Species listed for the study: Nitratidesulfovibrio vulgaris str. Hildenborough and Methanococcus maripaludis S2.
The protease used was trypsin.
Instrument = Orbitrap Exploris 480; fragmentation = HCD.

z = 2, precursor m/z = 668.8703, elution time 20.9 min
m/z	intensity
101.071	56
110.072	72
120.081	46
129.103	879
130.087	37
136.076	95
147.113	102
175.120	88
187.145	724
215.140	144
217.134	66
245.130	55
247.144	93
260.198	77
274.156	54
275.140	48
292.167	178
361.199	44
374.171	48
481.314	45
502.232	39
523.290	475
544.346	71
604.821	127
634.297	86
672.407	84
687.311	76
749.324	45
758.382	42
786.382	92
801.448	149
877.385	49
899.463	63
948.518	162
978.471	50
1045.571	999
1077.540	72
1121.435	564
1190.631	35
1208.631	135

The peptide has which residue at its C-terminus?
K (lysine).

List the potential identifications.
KYPFEQGQVLK (confident)

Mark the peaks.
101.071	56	imm. Q
110.072	72	n/a
120.081	46	imm. F
129.103	879	y(1)-H2O+
130.087	37	y(1)-NH3+
136.076	95	imm. Y
147.113	102	y(1)+
175.120	88	n/a
187.145	724	n/a
215.140	144	n/a
217.134	66	int. PF-CO
245.130	55	int. PF
247.144	93	n/a
260.198	77	y(2)+
274.156	54	b(2)-H2O+
275.140	48	b(2)-NH3+
292.167	178	b(2)+
361.199	44	n/a
374.171	48	int. PFE
481.314	45	n/a
502.232	39	int. PFEQ
523.290	475	y(9)++
544.346	71	y(5)+
604.821	127	y(10)++
634.297	86	n/a
672.407	84	y(6)+
687.311	76	int. PFEQGQ
749.324	45	n/a
758.382	42	n/a
786.382	92	n/a
801.448	149	y(7)+
877.385	49	n/a
899.463	63	n/a
948.518	162	y(8)+
978.471	50	b(8)+
1045.571	999	y(9)+
1077.540	72	b(9)+
1121.435	564	n/a
1190.631	35	b(10)+
1208.631	135	y(10)+

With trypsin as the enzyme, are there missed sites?
1 (after K1).

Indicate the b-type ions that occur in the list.
b2, b8, b9 and b10.

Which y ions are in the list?
y1, y2, y5, y6, y7, y8, y9 and y10.